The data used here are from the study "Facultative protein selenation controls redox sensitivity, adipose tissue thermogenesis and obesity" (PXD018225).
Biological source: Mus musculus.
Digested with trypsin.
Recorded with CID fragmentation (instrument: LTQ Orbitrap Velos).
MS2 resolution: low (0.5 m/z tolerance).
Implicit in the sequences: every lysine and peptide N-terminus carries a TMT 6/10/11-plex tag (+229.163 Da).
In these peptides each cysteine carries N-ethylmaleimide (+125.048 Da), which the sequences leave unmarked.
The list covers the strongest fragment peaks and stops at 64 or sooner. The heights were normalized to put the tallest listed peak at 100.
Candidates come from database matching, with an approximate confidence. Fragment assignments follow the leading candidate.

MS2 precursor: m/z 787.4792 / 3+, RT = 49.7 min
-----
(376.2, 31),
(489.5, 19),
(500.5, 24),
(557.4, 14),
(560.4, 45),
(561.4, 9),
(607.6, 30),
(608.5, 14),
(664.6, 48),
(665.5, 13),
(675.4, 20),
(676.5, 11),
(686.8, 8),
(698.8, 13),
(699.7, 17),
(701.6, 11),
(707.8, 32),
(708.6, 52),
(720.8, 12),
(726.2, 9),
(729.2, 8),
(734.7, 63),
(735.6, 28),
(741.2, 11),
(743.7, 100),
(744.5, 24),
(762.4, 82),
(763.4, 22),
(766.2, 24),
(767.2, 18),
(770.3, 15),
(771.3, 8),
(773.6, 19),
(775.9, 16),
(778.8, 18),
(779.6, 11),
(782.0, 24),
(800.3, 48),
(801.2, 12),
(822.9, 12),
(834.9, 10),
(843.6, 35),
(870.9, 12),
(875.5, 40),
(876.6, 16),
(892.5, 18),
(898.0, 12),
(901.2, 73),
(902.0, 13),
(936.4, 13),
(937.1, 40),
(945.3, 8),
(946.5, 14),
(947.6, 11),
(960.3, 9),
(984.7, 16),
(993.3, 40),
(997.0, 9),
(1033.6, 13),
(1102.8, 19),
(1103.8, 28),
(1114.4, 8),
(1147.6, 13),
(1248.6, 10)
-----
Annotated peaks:
* 376.2 = y1 +K
* 560.4 = y3 +AL
* 675.4 = y4 +D
* 762.4 = y5 +S
* 875.5 = y6 +I
* 946.5 = y7 +A
* 1033.6 = y8 +S
* 1147.6 = y9 +N
* 1248.6 = y10 +T
* 500.5 = b5++
* 607.6 = b7++ +LT
* 664.6 = b8++ +N
* 707.8 = b9++ +S
* 743.7 = b10++ +A
* 800.3 = b11++ +I
* 843.6 = b12++ +S
* 901.2 = b13++ +D
* 936.4 = b14++ +A
* 993.3 = b15++ +L
* 561.4 = y3 isotope
* 676.5 = y4 isotope
* 763.4 = y5 isotope
* 876.6 = y6 isotope
* 947.6 = y7 isotope
Possible sequences:
1. KGNIQLTNSAISDALK: confident, 99%
Precursor mass error: +4.8 ppm; Intensity explained: 53%; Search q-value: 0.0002; Protein's organism: Mus musculus; Precursor neutral mass: 2359.416 Da